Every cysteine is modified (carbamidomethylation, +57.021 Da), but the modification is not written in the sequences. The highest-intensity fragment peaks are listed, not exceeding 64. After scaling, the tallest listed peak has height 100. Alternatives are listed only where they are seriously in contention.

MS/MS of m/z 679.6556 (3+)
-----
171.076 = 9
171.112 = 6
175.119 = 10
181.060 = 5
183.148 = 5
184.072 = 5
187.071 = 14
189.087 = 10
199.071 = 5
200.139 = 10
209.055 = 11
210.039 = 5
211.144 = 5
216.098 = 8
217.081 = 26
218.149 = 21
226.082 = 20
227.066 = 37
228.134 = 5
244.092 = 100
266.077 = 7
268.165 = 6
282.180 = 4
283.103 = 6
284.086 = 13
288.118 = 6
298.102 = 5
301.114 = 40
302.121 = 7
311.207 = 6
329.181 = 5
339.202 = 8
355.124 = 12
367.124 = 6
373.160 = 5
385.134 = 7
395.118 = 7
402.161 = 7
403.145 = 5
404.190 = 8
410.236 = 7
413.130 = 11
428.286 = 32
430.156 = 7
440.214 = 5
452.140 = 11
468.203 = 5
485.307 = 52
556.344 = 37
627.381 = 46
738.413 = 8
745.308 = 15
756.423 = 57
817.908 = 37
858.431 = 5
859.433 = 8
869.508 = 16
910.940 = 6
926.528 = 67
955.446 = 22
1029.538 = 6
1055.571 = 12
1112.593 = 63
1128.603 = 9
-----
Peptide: TDADPTLRPDPLPEDNDR 0.90
Mods: none | Bond coverage: 7 of 17 | Source protein: Holliday junction branch migration complex subunit RuvB (ruvB, Q5LNT8) | Protein positions: 2-19 | Protein's organism: Ruegeria pomeroyi
Ion assignments: y14++ 817.908; b2 217.081; y8 955.446; y6 745.308; a2 189.087; y1 175.119; y3 404.190; b4-H2O 385.134; y16++ 910.940; b3 288.118; b4 403.145; y6++ 373.160; b2-H2O 199.071
Probably co-isolated: DQGEGLEAAGPLAK (2+), giving y2 218.149; b2 244.092; b3 301.114; y4 428.286; b4 430.156; y5 485.307; y6 556.344; y7 627.381; y8 756.423; y9 869.508; y10 926.528; y11 1055.571; y12 1112.593

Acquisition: The study's record names Alteromonas macleodii and Ruegeria pomeroyi DSS-3. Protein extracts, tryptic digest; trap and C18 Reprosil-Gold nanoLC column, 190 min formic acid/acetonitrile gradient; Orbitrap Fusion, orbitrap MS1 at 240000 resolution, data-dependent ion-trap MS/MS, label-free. Recorded for this sample: strain: DSS-3; material: cells; medium: acetate. The protease used was trypsin. The data come from Orbitrap Fusion.